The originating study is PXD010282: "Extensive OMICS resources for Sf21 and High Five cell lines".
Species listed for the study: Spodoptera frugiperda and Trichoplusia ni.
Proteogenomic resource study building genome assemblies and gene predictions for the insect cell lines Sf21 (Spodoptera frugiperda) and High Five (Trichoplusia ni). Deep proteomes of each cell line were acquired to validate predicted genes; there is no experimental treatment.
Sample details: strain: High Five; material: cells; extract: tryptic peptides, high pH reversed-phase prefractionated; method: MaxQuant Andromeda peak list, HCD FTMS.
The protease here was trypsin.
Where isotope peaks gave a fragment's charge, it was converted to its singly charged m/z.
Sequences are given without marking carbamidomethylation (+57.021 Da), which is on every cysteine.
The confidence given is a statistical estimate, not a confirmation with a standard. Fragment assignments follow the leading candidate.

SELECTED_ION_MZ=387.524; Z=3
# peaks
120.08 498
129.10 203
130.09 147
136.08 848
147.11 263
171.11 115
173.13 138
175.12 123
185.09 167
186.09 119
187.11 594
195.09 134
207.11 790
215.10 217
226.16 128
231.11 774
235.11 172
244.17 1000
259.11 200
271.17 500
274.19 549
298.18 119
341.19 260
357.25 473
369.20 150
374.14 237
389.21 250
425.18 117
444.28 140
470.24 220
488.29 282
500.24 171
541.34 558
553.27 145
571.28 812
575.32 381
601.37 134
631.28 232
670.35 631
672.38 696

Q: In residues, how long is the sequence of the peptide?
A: Residue count: 10.

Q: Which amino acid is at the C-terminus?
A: K, lysine.

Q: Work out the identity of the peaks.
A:
| m/z | ion |
|---|---|
| 147.11 | y1 +K |
| 341.19 | y3 +GH |
| 470.24 | y4 +E |
| 571.28 | y5 +T |
| 670.35 | y6 +V |
| 129.10 | y1-H2O |
| 130.09 | y1-NH3 |
| 553.27 | y5-H2O |
| 259.11 | b2-H2O |
| 374.14 | b3-H2O |
| 425.18 | int. TEGH |
| 120.08 | imm. F |

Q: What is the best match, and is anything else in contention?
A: {"EFDVVTEGHK": "99%"}

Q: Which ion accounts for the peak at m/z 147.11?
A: The annotation at m/z 147.11 is y1, which stands for the last residue (K), charge 1+.

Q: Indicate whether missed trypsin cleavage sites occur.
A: Zero missed sites.

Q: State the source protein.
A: StAR-related lipid transfer protein 7, mitochondrial-like isoform X1 (LOC113505521, A0A7E5WTE0, Trichoplusia ni), residues 304 to 313.

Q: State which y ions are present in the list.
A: y1, y3, y4, y5 and y6.